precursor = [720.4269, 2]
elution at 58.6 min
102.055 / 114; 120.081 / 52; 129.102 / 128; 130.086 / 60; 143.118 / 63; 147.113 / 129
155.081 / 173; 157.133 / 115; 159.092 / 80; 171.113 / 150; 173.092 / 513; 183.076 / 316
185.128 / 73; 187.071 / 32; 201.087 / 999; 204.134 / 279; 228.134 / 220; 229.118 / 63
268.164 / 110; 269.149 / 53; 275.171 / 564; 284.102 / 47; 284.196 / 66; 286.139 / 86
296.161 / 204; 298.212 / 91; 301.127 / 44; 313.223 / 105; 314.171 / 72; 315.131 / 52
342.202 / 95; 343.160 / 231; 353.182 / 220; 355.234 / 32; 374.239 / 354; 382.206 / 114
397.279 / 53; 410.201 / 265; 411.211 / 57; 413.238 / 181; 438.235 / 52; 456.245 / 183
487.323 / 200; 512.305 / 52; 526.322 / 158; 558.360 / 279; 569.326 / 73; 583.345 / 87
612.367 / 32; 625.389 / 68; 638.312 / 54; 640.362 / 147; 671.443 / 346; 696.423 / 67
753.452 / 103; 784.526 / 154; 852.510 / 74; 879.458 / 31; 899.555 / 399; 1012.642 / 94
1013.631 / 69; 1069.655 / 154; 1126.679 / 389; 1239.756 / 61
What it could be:
* EALGGLDILALVAGK, probability 0.99
Modified residues: none
Calculated monoisotopic mass: 1438.8395 Da
Precursor mass error: -0.2 ppm
Explained intensity: 79%
Bonds covered: 13 of 14
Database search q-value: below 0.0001
Measured neutral mass: 1438.839 Da
Explained peaks: y1 = 147.113, y2 = 204.134, y3 = 275.171, y4 = 374.239, y5 = 487.323, y6 = 558.360, y7 = 671.443, y8 = 784.526, y9 = 899.555, y10 = 1012.642, y11 = 1069.655, y12 = 1126.679, y13 = 1239.756, b2 = 201.087, b3 = 314.171, y1-H2O = 129.102, y1-NH3 = 130.086, b2-H2O = 183.076, b3-H2O = 296.161, b4-H2O = 353.182, b5-H2O = 410.201, b7-H2O = 638.312, a1 = 102.055, a2 = 173.092, LG-CO internal = 143.118, AL-CO internal = 157.133, LG internal = 171.113, AL internal = 185.128, LGG internal = 228.134, LD internal = 229.118, ALV internal = 284.196, GLD internal = 286.139, ILA internal = 298.212, LDI internal = 342.202, GGLD internal = 343.160, ALVA internal = 355.234, LALV internal = 397.279, DILA internal = 413.238

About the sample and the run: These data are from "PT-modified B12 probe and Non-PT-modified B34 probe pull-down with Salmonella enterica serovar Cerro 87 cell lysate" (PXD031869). Material from Salmonella enterica subsp. enterica serovar Cerro was analysed. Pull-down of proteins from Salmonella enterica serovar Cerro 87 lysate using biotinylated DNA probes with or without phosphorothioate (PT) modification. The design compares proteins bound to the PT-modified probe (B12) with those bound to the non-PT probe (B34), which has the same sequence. Streptavidin bead pull-down with biotinylated DNA probes, SDS-PAGE, in-gel trypsin digestion, Strata X desalting, nano-LC C18 (44 min gradient), Q Exactive HCD MS/MS, Mascot search. Experimental condition: strain: Cerro 87; material: cell lysate pull-down; medium: LB; treatment: PT-modified DNA probe B12 pull-down. The proteins were cleaved with trypsin. Measurements were performed with Q Exactive as the instrument.